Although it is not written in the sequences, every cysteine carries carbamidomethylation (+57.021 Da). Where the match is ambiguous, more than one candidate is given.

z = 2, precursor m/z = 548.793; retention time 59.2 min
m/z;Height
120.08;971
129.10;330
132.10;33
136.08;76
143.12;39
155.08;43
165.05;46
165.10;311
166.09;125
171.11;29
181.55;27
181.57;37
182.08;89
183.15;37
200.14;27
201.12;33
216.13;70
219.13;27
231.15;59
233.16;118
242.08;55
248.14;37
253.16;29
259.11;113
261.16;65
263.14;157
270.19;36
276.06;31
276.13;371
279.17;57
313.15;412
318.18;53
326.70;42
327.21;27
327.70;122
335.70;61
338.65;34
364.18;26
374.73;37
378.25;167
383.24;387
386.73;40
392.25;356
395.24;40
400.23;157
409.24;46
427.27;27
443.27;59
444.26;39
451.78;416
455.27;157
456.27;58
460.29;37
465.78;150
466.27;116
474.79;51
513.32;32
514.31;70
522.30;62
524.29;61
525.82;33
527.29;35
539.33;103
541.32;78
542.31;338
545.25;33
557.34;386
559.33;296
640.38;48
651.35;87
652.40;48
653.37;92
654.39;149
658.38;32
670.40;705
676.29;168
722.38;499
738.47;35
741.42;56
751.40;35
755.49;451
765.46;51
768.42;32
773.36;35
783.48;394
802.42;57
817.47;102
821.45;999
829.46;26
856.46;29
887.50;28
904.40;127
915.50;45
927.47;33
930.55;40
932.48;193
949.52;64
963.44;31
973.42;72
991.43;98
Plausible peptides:
1. FQVAERALY	secure
PTMs: none
Molecular formula: C51H77N13O14
Calculated monoisotopic mass: 1095.5713 Da
Share of listed intensity explained: 28%
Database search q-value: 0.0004
Precursor neutral mass: 1095.571 Da
Peptide ends: one end was not made by the enzyme
Fragment assignments: y1 at 182.08; y4 at 522.30; y5 at 651.35; y6 at 722.38; y7 at 821.45; y8 at 949.52; b2 at 276.13; b7 at 802.42; b8 at 915.50; y8-NH3 at 932.48; b2-NH3 at 259.11; a2 at 248.14; a8 at 887.50; immonium F at 120.08; immonium Y at 136.08

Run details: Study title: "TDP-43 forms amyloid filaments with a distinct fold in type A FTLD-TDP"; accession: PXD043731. Species sampled: Homo sapiens. Peptides were generated by digestion with chymotrypsin. The instrument in this experiment was Orbitrap Eclipse; ions were fragmented by HCD.